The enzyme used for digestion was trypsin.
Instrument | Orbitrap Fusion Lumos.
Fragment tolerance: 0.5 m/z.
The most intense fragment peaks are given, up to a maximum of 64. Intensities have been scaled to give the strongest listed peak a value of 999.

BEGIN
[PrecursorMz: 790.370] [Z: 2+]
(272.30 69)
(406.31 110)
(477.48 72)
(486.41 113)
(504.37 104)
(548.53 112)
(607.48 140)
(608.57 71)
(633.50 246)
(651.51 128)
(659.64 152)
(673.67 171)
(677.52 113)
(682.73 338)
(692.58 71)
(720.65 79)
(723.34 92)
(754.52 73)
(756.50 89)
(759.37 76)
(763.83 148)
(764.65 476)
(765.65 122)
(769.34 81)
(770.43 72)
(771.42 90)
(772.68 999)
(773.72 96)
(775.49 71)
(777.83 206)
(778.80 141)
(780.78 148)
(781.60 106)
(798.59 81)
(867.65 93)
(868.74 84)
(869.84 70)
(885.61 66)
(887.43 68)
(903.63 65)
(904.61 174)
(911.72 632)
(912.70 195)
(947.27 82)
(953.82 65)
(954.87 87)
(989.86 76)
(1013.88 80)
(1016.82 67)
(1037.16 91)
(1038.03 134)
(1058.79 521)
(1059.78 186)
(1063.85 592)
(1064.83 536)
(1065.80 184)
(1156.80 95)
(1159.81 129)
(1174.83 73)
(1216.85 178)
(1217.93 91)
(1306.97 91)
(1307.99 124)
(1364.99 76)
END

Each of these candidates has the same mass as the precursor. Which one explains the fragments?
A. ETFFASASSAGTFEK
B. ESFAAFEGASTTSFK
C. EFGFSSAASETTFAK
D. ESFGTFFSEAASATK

ESFGTFFSEAASATK, candidate D.

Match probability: 0.99
Peaks accounted for:
- 406.31: y4
- 477.48: y5
- 504.37: b5-H2O
- 548.53: y6
- 651.51: b6-H2O
- 673.67: y13-H2O++
- 677.52: y7
- 682.73: y13++
- 764.65: y8
- 765.65: y8 13C
- 798.59: b7-H2O
- 885.61: b8-H2O
- 903.63: b8
- 911.72: y9
- 912.70: y9 13C
- 1058.79: y10
- 1059.78: y10 13C
- 1156.80: b11-H2O
- 1159.81: y11
- 1174.83: b11
- 1216.85: y12
- 1217.93: y12 13C